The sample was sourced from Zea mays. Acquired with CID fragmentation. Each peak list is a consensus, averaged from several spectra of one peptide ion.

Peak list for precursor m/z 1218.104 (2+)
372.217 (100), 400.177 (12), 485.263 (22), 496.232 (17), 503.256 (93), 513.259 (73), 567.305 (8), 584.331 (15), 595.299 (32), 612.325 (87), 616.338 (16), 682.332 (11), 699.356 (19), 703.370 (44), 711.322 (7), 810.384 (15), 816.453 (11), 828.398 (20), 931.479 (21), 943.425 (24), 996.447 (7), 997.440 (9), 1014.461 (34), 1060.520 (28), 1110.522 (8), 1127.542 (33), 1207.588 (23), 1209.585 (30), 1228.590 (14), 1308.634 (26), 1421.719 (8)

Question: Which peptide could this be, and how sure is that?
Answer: AVDNLVSEDALTFEDLSIMPQK, secure, 99%

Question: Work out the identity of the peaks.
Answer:
- y(3), 372.217
- y(4), 503.256
- b(6), 612.325
- b(5), 513.259
- y(6), 703.370
- b(10), 1014.461
- b(11), 1127.542
- b(6)-NH3, 595.299
- p-NH3++, 1209.585
- y(9), 1060.520
- y(11), 1308.634
- b(9), 943.425
- y(10), 1207.588
- a(5), 485.263
- y(8), 931.479
- b(8), 828.398
- b(7), 699.356
- b(5)-NH3, 496.232
- y(5), 616.338
- a(6), 584.331
- b(8)-H2O, 810.384
- b(12), 1228.590
- b(4), 400.177
- b(7)-NH3, 682.332
- y(7), 816.453
- b(10)-NH3, 997.440
- y(12), 1421.719
- b(11)-NH3, 1110.522
- b(10)-H2O, 996.447